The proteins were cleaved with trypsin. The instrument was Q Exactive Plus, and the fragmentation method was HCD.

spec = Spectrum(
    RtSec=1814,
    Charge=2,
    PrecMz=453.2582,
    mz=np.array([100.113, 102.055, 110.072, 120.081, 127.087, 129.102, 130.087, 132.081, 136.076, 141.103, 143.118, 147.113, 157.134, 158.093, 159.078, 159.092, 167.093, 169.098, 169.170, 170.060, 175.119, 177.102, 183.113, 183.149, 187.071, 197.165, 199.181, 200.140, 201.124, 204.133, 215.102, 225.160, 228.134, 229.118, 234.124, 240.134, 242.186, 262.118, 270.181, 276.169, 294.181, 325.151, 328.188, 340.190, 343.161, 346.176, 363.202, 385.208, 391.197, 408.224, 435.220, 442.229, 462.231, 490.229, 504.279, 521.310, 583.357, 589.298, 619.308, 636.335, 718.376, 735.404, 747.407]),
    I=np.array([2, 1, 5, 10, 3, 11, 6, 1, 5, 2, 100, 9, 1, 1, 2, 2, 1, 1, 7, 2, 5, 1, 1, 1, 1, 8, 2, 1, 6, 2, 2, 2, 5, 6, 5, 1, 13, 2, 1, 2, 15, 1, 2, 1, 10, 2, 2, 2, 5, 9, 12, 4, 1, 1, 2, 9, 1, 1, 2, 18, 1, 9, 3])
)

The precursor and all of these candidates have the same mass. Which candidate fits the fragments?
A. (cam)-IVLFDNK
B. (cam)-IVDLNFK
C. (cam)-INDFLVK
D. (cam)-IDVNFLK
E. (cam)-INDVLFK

Option B. Ion matches (b and y): 4 for A, 8 for B, 2 for C, 4 for D and 3 for E.

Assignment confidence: 90%
Peaks accounted for: {"147.113": "y1", "294.181": "y2", "408.224": "y3", "521.310": "y4", "636.335": "y5", "735.404": "y6", "270.181": "b2", "385.208": "b3", "129.102": "y1-H2O", "130.087": "y1-NH3", "276.169": "y2-H2O", "391.197": "y3-NH3", "504.279": "y4-NH3", "619.308": "y5-NH3", "718.376": "y6-NH3", "143.118": "a1", "242.186": "a2", "200.140": "LN-CO internal", "201.124": "DL-CO internal", "215.102": "VD internal", "228.134": "LN internal", "229.118": "DL internal", "234.124": "NF-CO internal", "262.118": "NF internal", "328.188": "VDL internal", "343.161": "DLN internal", "442.229": "VDLN internal", "490.229": "DLNF internal", "120.081": "F immonium"}